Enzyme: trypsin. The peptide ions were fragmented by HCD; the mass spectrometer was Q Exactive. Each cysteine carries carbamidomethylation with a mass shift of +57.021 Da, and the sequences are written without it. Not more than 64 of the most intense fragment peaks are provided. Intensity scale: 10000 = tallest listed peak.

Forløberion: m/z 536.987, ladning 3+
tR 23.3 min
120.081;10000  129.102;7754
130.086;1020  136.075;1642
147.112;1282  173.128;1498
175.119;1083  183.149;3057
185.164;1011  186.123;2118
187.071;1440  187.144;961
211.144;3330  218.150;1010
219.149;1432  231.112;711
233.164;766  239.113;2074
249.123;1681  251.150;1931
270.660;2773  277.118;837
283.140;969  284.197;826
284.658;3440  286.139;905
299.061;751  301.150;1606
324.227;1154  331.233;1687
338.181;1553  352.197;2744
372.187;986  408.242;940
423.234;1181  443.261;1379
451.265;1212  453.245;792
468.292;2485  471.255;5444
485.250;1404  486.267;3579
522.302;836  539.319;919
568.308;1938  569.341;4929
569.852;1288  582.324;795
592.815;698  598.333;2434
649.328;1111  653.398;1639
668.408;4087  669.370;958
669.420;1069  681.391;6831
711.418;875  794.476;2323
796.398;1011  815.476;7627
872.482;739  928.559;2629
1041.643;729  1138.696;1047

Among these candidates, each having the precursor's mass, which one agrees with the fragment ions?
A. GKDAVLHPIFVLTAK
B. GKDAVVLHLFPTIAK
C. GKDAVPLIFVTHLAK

C, sequence GKDAVPLIFVTHLAK. Number of matched b and y ions: 8 for A, 9 for B and 20 for C.

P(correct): 99%
Assignments: {"y1": 147.11, "y2": 218.15, "y3": 331.23, "y4": 468.29, "y5": 569.34, "y6": 668.41, "y7": 815.48, "y7++": 408.24, "y8": 928.56, "y9": 1041.64, "y10": 1138.70, "y10++": 569.85, "b2": 186.12, "b3": 301.15, "b4": 372.19, "b5": 471.26, "b6": 568.31, "b6++": 284.66, "b7": 681.39, "b8": 794.48, "y1-H2O": 129.10, "y1-NH3": 130.09, "y4-NH3": 451.27, "b3-H2O": 283.14, "b5-H2O": 453.25, "a5": 443.26, "a7": 653.40, "int(PL-CO)": 183.15, "int(DA)": 187.07, "int(PL)": 211.14, "int(TH)": 239.11, "int(HL)": 251.15, "int(DAV)": 286.14, "int(PLI)": 324.23, "int(VTH)": 338.18, "int(THL)": 352.20, "int(THLA)": 423.23, "int(FVTH)": 485.25, "immonium F": 120.08}